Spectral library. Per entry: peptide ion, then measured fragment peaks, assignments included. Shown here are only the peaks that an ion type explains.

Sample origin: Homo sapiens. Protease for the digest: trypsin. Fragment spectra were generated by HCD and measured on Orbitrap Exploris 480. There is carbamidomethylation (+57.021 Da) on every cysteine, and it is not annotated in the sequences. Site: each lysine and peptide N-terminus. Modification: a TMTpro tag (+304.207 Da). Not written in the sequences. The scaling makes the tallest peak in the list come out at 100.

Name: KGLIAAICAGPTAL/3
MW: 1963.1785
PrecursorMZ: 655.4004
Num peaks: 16
155.082 16 internal-GP
171.113 15 internal-GL
173.092 6 internal-TA
181.097 23 internal-PT-H2O
199.108 9 internal-PT
226.119 8 internal-AGP
289.097 7 internal-CAG
305.214 14 tag ion
454.315 22 b3²⁺
510.857 28 b4²⁺
546.376 61 b5²⁺
581.894 100 b6²⁺
638.436 39 b7²⁺
718.451 16 b8²⁺
753.970 6 b9²⁺
782.480 8 b10²⁺
Confidence in the match: secure